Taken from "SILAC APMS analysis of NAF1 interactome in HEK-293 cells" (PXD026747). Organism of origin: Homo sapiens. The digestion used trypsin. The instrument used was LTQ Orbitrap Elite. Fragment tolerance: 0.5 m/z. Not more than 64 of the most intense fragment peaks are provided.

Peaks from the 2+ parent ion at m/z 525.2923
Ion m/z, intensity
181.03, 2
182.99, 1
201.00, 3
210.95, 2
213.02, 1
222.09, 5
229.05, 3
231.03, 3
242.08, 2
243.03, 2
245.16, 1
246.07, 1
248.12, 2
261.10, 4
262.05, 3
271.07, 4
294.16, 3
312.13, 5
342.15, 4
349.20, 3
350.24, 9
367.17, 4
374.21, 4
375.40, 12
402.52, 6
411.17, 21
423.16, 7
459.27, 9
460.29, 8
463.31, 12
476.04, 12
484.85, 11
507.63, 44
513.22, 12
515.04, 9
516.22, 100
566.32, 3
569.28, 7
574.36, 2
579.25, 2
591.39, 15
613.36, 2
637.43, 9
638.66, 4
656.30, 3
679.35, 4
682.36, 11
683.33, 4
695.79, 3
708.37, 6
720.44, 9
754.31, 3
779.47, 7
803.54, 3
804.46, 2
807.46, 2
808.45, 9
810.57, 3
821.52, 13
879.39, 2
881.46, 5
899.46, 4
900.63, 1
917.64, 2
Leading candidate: EVTEQLQAK(+4)
P(correct): 99%
Molecular formula: C44H72[2H]4N12O17
Intensity explained: 49%
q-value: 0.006
Protein match: Protein FAM76A (FAM76A, Q8TAV0)
Location: 273-281
Precursor neutral mass: 1048.570 Da
Assignments: 222.09 is y2, 229.05 is b2, 312.13 is b3-H2O, 350.24 is y3, 411.17 is y7++, 459.27 is b4, 463.31 is y4, 516.22 is precursor-H2O++, 569.28 is b5-H2O, 591.39 is y5, 682.36 is b6-H2O, 720.44 is y6, 803.54 is y7-H2O, 821.52 is y7, 881.46 is b8-H2O, 899.46 is b8, 900.63 is b8 13C